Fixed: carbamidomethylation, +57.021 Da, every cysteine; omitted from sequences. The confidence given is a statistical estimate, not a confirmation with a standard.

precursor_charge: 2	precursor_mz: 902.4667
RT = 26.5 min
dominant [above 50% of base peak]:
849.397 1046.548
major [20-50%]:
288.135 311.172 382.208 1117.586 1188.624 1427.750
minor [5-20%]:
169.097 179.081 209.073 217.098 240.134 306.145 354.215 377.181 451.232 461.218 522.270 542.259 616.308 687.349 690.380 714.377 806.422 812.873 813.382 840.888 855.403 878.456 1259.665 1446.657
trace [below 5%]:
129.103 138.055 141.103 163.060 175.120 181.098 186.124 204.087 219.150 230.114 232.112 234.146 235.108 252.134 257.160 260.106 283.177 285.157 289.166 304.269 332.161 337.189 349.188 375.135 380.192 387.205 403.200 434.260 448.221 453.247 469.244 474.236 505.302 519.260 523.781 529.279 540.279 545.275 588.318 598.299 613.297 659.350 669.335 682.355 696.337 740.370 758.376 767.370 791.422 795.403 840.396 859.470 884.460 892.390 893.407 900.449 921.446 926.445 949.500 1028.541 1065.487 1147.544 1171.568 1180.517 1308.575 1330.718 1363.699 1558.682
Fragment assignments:
y1-H2O 129.10
AP-CO internal 141.10
AP internal 169.10
b2-H2O 217.10
SAA internal 230.11
y2 234.15
b2 235.11
AAP internal 240.13
AAAA internal 285.16
b3-H2O 288.14
b3 306.15
AAPA internal 311.17
a4 349.19
b4 377.18
PAAAA internal 382.21
y4 434.26
b5 474.24
y5 505.30
y11++ 523.78
PASTGQ internal 542.26
b6 545.28
a7 588.32
b7-H2O 598.30
b7 616.31
a8 659.35
b8-H2O 669.34
b8 687.35
y7 690.38
y16++ 714.38
b9-H2O 740.37
b9 758.38
y8 791.42
y9 878.46
y10 949.50
y11-H2O 1028.54
y11 1046.55
y12 1117.59
b14 1171.57
y13 1188.62
y14 1259.67
y15 1330.72
y16 1427.75
Candidate peptides:
1) FSAAPAAAAPASTGQATVSK - 99%
Modified residues: none
Calculated monoisotopic mass: 1802.9163 Da
Precursor mass error: +1.4 ppm
Bond coverage: 16 of 19
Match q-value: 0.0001
From protein: Putative GCN1 (TGGT1_231480, S7WJ42)
Protein positions: 882-901
Protein's organism: Toxoplasma gondii
Observed mass: 1802.919 Da
Order not fixed by the main ion series: F1-S2, T17-V18, S19-K20

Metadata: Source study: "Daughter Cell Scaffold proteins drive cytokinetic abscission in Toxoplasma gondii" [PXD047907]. Sample origin: Toxoplasma gondii GT1. Sample details: material: tachyzoites. Proteins were proteolysed with trypsin. The peptides were measured on Q Exactive.